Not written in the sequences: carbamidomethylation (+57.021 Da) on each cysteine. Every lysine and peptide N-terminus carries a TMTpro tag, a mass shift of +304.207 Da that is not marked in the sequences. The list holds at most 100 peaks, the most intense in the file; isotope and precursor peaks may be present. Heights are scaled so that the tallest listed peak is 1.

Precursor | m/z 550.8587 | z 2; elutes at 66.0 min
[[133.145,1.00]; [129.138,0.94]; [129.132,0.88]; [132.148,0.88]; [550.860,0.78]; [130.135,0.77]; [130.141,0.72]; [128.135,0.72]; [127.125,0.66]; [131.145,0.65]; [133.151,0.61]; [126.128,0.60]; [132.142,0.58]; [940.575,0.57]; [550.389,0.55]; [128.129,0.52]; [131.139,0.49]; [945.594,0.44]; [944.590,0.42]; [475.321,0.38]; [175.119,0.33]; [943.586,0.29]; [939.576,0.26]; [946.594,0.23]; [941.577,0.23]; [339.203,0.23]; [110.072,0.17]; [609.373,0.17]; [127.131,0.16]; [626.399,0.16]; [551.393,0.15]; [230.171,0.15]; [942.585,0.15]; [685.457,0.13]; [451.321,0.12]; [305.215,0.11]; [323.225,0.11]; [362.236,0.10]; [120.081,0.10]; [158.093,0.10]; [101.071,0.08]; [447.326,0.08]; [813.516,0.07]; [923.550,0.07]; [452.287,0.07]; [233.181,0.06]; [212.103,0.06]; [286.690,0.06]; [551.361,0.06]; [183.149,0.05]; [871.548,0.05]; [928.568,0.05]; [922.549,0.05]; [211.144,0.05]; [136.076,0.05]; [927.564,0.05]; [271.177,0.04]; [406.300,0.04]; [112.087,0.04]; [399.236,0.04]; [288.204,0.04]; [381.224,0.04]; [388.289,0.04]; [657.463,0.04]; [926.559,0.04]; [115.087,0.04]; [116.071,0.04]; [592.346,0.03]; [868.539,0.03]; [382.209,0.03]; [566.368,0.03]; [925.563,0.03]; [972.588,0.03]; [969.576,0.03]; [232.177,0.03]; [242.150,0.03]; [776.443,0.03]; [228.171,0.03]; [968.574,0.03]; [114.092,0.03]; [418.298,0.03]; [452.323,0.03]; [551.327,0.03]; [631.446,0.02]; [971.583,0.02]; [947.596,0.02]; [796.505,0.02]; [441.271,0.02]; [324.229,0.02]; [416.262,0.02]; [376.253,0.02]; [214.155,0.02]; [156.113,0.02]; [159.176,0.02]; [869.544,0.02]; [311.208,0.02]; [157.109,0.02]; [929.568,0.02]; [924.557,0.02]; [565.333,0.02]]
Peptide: GIPLQLR
ID confidence: 98%
Other candidates: n/a
Mods: only the fixed ones; Calculated mass: 1099.7038 Da; Share of listed intensity explained: 71%; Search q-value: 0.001; From protein: USP6 N-terminal-like protein (USP6NL, Q92738); Residues: 100-106; Organism: Homo sapiens; Measured neutral mass: 1099.703 Da; Residues the ladder does not order: P3-L4
Peak labels:
Q immonium: 101.071
R-NH3 immonium: 112.087
tag reporter: 126.128
tag reporter: 127.125
tag reporter: 127.131
tag reporter: 128.129
tag reporter: 128.135
tag reporter: 129.132
tag reporter: 129.138
tag reporter: 130.135
tag reporter: 130.141
tag reporter: 131.139
tag reporter: 131.145
tag reporter: 132.142
tag reporter: 132.148
tag reporter: 133.145
tag reporter: 133.151
y1-H2O: 157.109
y1-NH3: 158.093
y1: 175.119
y2-NH3: 271.177
y2: 288.204
tag ion: 305.215
internal-IPL: 324.229
internal-PLQ: 339.203
b1: 362.236
y3-NH3: 399.236
y3: 416.262
a2: 447.326
internal-IPLQ: 452.287
b2: 475.321
precursor(2+): 550.860
precursor(2+) isotope: 551.361
y5-NH3: 609.373
y5: 626.399
a4: 657.463
b4: 685.457
b5: 813.516

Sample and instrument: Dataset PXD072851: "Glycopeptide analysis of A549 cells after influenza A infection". Sample conditions: organism: Homo sapiens; influenza A virus; strain: A549; material: cells; fraction: F13. Digestion: trypsin. Fragmentation was done with HCD.